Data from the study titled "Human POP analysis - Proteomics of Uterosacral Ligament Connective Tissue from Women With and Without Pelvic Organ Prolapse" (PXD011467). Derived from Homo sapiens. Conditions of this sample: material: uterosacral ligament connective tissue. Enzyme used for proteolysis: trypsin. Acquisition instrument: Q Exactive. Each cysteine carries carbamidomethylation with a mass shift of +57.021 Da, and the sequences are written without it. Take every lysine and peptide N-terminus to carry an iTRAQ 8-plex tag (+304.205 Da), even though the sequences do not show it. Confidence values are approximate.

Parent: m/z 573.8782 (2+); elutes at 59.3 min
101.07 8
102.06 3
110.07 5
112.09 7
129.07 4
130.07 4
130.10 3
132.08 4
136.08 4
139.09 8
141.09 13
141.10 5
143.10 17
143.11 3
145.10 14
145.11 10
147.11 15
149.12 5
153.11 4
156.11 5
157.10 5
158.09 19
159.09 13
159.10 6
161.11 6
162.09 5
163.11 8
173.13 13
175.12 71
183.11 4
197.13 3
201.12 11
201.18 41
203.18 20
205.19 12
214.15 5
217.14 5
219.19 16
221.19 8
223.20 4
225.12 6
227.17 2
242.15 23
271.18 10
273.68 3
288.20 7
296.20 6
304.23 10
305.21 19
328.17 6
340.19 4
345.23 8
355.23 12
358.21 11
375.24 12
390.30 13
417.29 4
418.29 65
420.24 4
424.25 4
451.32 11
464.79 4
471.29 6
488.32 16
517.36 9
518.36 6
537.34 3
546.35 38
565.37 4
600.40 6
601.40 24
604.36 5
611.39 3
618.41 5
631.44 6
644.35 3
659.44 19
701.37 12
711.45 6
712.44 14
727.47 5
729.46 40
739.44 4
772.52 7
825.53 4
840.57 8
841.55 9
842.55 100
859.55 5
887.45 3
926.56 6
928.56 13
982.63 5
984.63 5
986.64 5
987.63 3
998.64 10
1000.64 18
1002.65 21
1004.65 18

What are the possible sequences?
LQILSLR - high

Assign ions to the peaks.
175.12: y1
418.29: b1
729.46: y6
546.35: b2
601.40: y5
158.09: y1-NH3
659.44: b3
488.32: y4
712.44: y6-NH3
390.30: a1
375.24: y3
355.23: int(QIL)
358.21: y3-NH3
271.18: y2-NH3
841.55: b5-H2O
101.07: Q immonium
112.09: R-NH3 immonium
288.20: y2
772.52: b4
471.29: y4-NH3
711.45: y6-H2O
631.44: a3
518.36: a2
859.55: b5
565.37: precursor-NH3^2

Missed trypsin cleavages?
Zero missed sites.

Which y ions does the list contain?
y1, y2, y3, y4, y5 and y6.

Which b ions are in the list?
b1, b2, b3, b4 and b5.

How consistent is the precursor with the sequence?
Taking 573.8792 as the calculated m/z, the error equals -1.8 ppm.